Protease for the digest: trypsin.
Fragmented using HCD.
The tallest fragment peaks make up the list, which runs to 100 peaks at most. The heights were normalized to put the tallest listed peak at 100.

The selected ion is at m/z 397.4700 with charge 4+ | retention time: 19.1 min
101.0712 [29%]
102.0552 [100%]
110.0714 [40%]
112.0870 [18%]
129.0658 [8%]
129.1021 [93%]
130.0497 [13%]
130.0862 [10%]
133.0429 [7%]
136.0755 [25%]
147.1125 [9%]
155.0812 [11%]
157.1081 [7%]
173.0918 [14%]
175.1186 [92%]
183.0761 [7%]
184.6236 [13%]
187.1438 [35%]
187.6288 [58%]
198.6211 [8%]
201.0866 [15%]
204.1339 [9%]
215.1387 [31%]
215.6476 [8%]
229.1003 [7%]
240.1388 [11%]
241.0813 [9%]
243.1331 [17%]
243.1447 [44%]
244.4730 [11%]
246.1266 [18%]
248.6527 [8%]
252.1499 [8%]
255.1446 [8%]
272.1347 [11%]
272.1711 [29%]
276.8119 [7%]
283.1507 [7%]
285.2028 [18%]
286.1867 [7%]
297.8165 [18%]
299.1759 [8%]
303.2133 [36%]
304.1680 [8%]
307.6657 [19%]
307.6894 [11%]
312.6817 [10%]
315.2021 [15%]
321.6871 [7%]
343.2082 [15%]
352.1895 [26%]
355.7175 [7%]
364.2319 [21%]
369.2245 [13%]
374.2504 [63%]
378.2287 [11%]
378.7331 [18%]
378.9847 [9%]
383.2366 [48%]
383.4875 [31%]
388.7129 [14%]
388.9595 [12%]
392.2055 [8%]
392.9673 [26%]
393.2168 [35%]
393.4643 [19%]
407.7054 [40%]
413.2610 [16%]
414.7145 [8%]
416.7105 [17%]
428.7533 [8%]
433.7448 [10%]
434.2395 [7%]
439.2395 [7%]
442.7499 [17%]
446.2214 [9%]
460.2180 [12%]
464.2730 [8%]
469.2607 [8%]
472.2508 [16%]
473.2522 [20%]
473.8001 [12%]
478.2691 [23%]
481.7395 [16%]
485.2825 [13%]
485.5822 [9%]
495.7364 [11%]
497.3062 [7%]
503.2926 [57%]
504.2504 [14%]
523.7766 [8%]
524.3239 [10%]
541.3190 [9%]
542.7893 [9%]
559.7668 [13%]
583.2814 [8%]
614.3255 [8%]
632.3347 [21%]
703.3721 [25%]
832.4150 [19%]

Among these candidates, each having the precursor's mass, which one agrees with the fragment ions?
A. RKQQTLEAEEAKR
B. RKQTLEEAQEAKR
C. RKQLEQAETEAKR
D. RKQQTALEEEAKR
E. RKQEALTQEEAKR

The answer is RKQQTLEAEEAKR, option A. Matched b and y ions: 22 for A, 10 for B, 10 for C, 16 for D and 12 for E.

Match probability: 99%
Identified fragments:
102.0552 → imm(E)
175.1186 → y1
374.2504 → y3
187.6288 → y3++
503.2926 → y4
243.1447 → y4-H2O++
407.7054 → y7-H2O++
303.2133 → y2
187.1438 → internal-TL-CO
393.2168 → precursor-NH3++++
215.1387 → internal-TL
101.0712 → imm(Q)
392.9673 → precursor-H2O++++
352.1895 → y6++
703.3721 → y6
478.2691 → b8++
632.3347 → y5
473.2522 → y8++
307.6657 → y5-H2O++
393.4643 → precursor-NH3++++ isotope
832.4150 → y7
112.0870 → imm(R-NH3)
285.2028 → b2
243.1331 → internal-LE
416.7105 → y7++
442.7499 → b7++
413.2610 → b3
201.0866 → internal-EA
173.0918 → internal-EA-CO
369.2245 → b6-H2O++
485.2825 → y4-H2O
378.2287 → b6++
312.6817 → b5-H2O++
433.7448 → b7-H2O++
541.3190 → b4
542.7893 → b9++
198.6211 → b3-NH3++
523.7766 → y9++
614.3255 → y5-H2O
392.2055 → y10+++
252.1499 → y4++
469.2607 → b8-H2O++
286.1867 → y2-NH3
157.1081 → y1-H2O
183.0761 → internal-EA-H2O
321.6871 → b5++
434.2395 → b7-NH3++